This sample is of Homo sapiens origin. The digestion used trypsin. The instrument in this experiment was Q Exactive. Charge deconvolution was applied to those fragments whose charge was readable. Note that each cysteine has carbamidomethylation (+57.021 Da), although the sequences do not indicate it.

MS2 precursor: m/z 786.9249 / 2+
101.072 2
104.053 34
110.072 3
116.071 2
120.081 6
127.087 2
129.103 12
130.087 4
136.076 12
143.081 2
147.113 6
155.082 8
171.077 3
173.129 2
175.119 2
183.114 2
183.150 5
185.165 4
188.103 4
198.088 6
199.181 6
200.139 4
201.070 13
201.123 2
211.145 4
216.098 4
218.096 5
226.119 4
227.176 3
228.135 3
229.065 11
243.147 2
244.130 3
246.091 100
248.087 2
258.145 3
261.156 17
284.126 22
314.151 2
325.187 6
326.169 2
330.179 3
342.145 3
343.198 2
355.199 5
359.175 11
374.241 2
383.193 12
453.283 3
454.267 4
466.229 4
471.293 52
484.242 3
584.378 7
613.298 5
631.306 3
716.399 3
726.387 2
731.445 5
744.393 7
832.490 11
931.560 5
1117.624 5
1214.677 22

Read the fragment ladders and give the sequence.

Converting the precursor at m/z 786.9249 (2+) to neutral mass gives 1571.835 Da.

Starting from water plus a proton (19.018), the y series reads from the C-terminus:
y1 147.113: +128.095 = K
y2 261.156: +114.043 = N
y3 374.241: +113.085 = L/I
y4 471.293: +97.052 = P
y5 584.378: +113.085 = L/I
y6 731.445: +147.067 = F
y7 832.490: +101.045 = T
y8 931.560: +99.070 = V
y? 1117.624: +186.064 = maybe W, or A + D, or E + G; order not shown
y? 1214.677: +97.053 = P
From the final y ion to the whole peptide (MH+): 358.17 = a gap that this step does not resolve

From a start of one proton (1.007), the b ions read from the N-terminal end:
b2 246.091: +245.084 = maybe M + N; order not shown
b3 359.175: +113.084 = L/I

So far the sequence reads {245.084}LP{186.064}VTFLPLNK, with masses in place of the unread parts. Each L may be isoleucine.

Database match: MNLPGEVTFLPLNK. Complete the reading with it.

The gap of 245.084 is MN, calculated 245.083.
The gap of 186.064 is GE, calculated 186.064.
The whole peptide comes to 1571.838 Da, against 1571.835 measured.

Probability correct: 0.99
Peak annotations:
mz,ion
104.053,immonium M
120.081,immonium F
127.087,PG-CO internal
129.103,y(1)-H2O
130.087,y(1)-NH3
147.113,y(1)
155.082,PG internal
173.129,VT-CO internal
183.114,VT-H2O internal
183.150,LP-CO internal
200.139,NL-CO internal
201.123,VT internal
211.145,LP internal
218.096,a(2)
228.135,NL internal
229.065,b(2)-NH3
243.147,y(2)-H2O
244.130,y(2)-NH3
246.091,b(2)
261.156,y(2)
284.126,PGE internal
325.187,NLP internal
342.145,b(3)-NH3
359.175,b(3)
374.241,y(3)
383.193,PGEV internal
453.283,y(4)-H2O
454.267,y(4)-NH3
471.293,y(4)
484.242,PGEVT internal
584.378,y(5)
631.306,PGEVTF internal
731.445,y(6)
832.490,y(7)
931.560,y(8)
1117.624,y(10)
1214.677,y(11)